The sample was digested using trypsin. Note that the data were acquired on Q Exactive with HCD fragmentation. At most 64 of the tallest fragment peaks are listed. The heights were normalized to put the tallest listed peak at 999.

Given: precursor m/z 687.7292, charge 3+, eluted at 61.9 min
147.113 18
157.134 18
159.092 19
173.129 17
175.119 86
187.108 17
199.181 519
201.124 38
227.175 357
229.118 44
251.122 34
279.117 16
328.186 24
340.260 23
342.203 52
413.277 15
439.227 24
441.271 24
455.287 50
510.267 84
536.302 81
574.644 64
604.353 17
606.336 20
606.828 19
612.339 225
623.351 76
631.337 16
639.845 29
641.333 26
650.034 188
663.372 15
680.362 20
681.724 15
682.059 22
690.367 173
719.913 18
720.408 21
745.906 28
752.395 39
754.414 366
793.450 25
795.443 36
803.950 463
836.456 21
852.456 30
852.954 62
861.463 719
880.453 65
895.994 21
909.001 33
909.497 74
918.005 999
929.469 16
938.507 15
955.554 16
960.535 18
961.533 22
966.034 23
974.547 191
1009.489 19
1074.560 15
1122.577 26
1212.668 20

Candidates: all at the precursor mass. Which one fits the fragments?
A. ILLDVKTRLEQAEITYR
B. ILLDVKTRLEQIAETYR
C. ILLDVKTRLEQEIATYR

Answer: C

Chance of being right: 0.99
Fragment annotation:
y1+ 175.119
a2+ 199.181
LD-CO internal 201.124
b2+ 227.175
LD internal 229.118
LDV internal 328.186
b3+ 340.260
LLD internal 342.203
y3+ 439.227
LLDV internal 441.271
b4+ 455.287
y4+ 510.267
y14+++ 574.644
y15+++ 612.339
y5+ 623.351
y10-NH3++ 631.337
y10++ 639.845
y16+++ 650.034
prec-H2O+++ 681.724
prec-NH3+++ 682.059
y11++ 690.367
b12++ 719.913
b12++ iso1 720.408
y12-NH3++ 745.906
y6+ 752.395
y12++ 754.414
y13-NH3++ 795.443
y13++ 803.950
y14-H2O++ 852.456
y14-NH3++ 852.954
y14++ 861.463
y7+ 880.453
y15-H2O++ 909.001
y15-NH3++ 909.497
y15++ 918.005
y16-NH3++ 966.034
y16++ 974.547
y8+ 1009.489
y9+ 1122.577